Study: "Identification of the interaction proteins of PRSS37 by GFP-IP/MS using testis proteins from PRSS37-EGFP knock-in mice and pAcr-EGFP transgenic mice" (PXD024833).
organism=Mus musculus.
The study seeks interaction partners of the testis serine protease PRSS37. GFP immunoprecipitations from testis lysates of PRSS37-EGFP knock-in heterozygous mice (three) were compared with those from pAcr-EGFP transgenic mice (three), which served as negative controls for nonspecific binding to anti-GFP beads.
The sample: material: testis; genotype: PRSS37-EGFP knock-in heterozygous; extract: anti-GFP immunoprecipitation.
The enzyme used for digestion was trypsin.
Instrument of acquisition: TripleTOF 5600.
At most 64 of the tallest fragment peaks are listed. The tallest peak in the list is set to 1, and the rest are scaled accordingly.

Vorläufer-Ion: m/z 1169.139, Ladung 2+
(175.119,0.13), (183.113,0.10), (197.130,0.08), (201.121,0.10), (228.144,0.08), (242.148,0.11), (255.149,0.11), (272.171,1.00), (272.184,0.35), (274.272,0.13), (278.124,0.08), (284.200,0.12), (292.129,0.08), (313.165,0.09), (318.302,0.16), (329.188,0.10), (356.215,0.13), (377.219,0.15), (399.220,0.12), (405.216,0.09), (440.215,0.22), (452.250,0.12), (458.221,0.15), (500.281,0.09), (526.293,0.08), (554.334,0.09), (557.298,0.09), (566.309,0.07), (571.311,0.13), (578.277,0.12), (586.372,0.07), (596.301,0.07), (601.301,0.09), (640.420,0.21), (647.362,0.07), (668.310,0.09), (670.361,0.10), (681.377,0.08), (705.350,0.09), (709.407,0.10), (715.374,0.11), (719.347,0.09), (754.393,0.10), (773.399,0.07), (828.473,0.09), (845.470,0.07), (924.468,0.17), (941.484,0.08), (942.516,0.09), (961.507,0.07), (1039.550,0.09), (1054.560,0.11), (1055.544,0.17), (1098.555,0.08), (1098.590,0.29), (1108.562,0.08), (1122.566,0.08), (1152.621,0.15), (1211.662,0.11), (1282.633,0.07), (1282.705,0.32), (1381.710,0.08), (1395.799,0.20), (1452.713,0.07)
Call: ESIQINSGLLALGNVISALGDPR
Probability correct: 0.98
Mods: none
Elemental formula: C101H173N29O34
Theoretical neutral mass: 2336.2700 Da
Intensity explained: 39%
Cleavages seen: 11 of 22
Protein match: Kinesin-like protein KIF27 (Kif27, Q7M6Z4)
Location: 263-285
Species: Mus musculus
Observed mass: 2336.263 Da
Ion assignments:
- y1, 175.119
- internal-ALG, 242.148
- y2-NH3, 255.149
- y2, 272.171
- b4-H2O, 440.215
- b4, 458.221
- y5, 557.298
- b5, 571.311
- y7, 715.374
- y8, 828.473
- b9-H2O, 924.468
- y11, 1098.590
- y12, 1211.662
- y13, 1282.705
- y14, 1395.799